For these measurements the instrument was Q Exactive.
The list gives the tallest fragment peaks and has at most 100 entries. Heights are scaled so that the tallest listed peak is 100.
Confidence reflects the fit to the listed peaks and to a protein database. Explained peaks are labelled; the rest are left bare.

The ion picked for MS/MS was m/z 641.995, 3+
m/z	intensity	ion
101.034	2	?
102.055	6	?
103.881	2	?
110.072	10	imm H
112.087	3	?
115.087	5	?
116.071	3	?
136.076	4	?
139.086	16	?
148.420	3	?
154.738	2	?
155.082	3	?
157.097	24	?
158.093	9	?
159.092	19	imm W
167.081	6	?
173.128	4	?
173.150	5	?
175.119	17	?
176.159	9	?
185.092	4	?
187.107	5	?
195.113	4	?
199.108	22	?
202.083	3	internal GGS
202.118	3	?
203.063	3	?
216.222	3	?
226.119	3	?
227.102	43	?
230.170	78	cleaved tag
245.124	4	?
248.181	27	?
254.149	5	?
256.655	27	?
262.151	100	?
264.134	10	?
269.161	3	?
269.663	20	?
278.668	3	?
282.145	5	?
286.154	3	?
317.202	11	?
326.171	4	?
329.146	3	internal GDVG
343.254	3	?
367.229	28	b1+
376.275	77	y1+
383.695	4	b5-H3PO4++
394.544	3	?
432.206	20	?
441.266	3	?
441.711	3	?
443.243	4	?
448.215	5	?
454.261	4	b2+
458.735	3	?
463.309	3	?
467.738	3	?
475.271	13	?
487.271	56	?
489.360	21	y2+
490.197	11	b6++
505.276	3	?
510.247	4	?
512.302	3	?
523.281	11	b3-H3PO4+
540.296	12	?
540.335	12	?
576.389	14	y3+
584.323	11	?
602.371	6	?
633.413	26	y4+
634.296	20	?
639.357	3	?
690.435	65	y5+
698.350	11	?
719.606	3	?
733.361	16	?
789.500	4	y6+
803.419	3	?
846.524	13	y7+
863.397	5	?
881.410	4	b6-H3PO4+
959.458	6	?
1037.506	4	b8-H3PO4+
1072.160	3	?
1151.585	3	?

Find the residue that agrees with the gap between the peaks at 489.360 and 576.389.
The interval measures 87.029 and matches serine (S), residue mass 87.032.

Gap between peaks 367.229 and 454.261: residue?
A gap of 87.032 fits serine (S), residue mass 87.032.

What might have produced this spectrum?
(+229.16)-HSS(+79.97)WGDVGVGGSLK(+229.16) - 0.95